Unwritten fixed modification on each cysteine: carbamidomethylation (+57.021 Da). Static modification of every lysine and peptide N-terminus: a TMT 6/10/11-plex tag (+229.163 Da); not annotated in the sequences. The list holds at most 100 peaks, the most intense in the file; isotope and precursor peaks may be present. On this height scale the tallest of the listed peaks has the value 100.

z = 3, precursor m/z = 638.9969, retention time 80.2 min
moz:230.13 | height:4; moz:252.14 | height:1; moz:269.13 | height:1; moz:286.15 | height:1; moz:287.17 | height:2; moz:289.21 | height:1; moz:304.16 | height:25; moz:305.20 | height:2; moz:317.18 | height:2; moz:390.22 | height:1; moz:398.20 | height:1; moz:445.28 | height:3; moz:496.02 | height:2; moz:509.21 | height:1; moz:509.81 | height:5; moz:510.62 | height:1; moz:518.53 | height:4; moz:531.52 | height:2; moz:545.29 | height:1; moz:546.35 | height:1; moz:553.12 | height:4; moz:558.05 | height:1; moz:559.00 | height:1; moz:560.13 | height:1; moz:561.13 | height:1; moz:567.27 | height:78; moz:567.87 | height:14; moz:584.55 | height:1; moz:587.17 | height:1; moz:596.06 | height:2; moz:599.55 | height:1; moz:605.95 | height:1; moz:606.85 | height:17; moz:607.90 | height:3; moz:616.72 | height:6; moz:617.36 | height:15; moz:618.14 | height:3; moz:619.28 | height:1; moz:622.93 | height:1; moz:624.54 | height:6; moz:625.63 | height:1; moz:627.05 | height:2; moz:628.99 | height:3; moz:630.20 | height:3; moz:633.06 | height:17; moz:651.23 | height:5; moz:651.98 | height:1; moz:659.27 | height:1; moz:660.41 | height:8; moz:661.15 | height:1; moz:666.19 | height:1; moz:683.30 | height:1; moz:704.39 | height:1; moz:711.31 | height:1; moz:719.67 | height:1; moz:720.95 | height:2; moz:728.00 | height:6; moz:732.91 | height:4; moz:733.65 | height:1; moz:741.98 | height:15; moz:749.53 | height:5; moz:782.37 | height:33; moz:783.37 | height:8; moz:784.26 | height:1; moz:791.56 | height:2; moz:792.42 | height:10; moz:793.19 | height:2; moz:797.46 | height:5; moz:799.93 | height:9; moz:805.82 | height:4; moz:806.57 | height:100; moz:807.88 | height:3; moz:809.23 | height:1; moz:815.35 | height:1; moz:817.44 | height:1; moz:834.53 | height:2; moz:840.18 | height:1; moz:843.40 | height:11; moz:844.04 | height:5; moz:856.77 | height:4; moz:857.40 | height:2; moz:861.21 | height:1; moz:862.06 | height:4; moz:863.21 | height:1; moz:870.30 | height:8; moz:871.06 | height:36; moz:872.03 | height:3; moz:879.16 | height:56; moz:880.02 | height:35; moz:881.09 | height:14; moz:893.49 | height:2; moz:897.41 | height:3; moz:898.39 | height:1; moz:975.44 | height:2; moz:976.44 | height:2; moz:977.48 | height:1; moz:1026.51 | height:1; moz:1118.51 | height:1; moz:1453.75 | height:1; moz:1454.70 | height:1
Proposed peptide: STGGKEDVSYEER 0.99
Matched intensity: 55%; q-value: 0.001; Protein: Heme-binding protein 1 (Hebp1, A0A9K3Y6Z3); Protein's organism: Rattus norvegicus; Termini: one end was not made by the enzyme; Order taken from the database: G4-K5
Annotation:
806.57 → b11++
567.27 → b7++
871.06 → b12++
782.37 → y6
304.16 → y2
633.06 → precursor-H2O+++
741.98 → b10++
799.93 → y12++
660.41 → b9++
783.37 → y6 iso1
616.72 → b8++
509.81 → b6++
797.46 → b11-H2O++
749.53 → y11++
732.91 → b10-H2O++
862.06 → b12-H2O++
897.41 → y7
445.28 → b5++
317.18 → b1
287.17 → y2-NH3
720.95 → y10++
898.39 → y7 iso1

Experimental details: The sample derives from Rattus norvegicus. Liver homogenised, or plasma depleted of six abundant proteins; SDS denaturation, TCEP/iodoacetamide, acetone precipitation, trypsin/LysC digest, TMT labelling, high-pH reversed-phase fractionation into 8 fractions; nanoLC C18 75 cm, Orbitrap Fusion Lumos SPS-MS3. Sample conditions: strain: Han Wistar (RjHan:WI); time: 12 weeks on diet; diet: CDAA and CSAA animals mixed in one TMT plex. The proteins underwent trypsin digestion. The mass spectrometer used was Orbitrap Fusion Lumos, with CID as the fragmentation method. Expect fragment mass errors of up to 0.5 m/z.